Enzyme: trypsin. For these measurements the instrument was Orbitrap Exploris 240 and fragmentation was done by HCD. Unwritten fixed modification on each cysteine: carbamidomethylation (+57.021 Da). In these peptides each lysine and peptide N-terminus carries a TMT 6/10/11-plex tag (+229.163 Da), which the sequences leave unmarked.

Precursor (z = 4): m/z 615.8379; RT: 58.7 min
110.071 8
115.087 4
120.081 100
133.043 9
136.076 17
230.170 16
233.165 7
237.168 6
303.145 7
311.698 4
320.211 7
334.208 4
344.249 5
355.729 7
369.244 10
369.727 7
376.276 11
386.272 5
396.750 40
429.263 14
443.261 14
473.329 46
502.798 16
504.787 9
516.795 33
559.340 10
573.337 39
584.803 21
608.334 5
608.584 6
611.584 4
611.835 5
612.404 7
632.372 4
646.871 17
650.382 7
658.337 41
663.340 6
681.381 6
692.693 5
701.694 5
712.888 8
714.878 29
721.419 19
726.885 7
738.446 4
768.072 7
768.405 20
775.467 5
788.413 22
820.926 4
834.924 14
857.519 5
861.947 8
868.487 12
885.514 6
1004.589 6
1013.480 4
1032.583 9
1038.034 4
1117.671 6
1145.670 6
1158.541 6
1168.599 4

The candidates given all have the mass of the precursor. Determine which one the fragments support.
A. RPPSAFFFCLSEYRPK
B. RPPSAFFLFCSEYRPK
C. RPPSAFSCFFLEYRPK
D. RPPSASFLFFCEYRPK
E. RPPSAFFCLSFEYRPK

Candidate B: RPPSAFFLFCSEYRPK. Matched ions (b and y): 20 for A, 26 for B, 15 for C, 12 for D and 18 for E.

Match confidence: 0.99
Ions assigned: 120.081 = immonium F; 133.043 = immonium C(cam); 136.076 = immonium Y; 230.170 = whole tag; 237.168 = y(2)++; 334.208 = b(4)++; 369.727 = b(5)++; 376.276 = y(1); 386.272 = b(1); 396.750 = y(4)++; 443.261 = b(6)++; 473.329 = y(2); 504.787 = y(6)++; 516.795 = b(7)++; 573.337 = b(8)++; 584.803 = y(7)++; 611.584 = precursor-NH3++++; 611.835 = precursor-NH3++++ M+1; 612.404 = y(3)-NH3; 646.871 = b(9)++; 650.382 = b(4)-NH3; 658.337 = y(8)++; 663.340 = b(14)+++; 714.878 = y(9)++; 721.419 = b(5)-NH3; 726.885 = b(10)++; 738.446 = b(5); 775.467 = y(4)-NH3; 788.413 = y(10)++; 834.924 = b(12)++; 857.519 = a(6); 861.947 = y(11)++; 868.487 = b(6)-NH3; 885.514 = b(6); 1004.589 = a(7); 1032.583 = b(7); 1038.034 = y(15)++; 1117.671 = a(8); 1145.670 = b(8); 1168.599 = y(7)